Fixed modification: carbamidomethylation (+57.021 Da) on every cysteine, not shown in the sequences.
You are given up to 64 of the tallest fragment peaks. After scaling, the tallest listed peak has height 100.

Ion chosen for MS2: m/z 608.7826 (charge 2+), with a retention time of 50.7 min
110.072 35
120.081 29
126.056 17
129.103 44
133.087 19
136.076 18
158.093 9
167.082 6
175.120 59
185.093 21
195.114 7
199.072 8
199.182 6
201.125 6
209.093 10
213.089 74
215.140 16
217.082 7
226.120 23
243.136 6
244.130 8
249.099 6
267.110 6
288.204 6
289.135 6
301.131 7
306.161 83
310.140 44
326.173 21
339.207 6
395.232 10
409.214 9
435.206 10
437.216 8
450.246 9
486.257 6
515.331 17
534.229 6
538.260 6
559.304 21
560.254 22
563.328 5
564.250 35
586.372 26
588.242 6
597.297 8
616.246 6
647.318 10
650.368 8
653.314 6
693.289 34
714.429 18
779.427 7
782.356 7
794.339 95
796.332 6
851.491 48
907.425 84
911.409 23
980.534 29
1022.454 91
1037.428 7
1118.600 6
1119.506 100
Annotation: 175.120 -> y1 +R; 306.161 -> y2 +M; 435.206 -> y3 +E; 564.250 -> y4 +E; 693.289 -> y5 +E; 794.339 -> y6 +T; 907.425 -> y7 +I; 1022.454 -> y8 +D; 1119.506 -> y9 +P; 560.254 -> y9^2; 195.114 -> b2 +PP; 310.140 -> b3 +D; 653.314 -> b6 +ITE; 782.356 -> b7 +E; 911.409 -> b8 +E; 158.093 -> y1-17; 289.135 -> y2-17; 185.093 -> int PD-28; 213.089 -> int PD; 215.140 -> int IT; 326.173 -> int PDI
Hits:
1. PPDITEEEMR | very strong
Modified residues: none; Intensity explained: 61%; Source protein: Non-POU domain-containing octamer-binding protein (NONO, Q15233); Organism: Homo sapiens; Observed mass: 1215.551 Da; Order not fixed by the main ion series: none

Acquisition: The sample derives from Homo sapiens. Precursor fragmentation: HCD.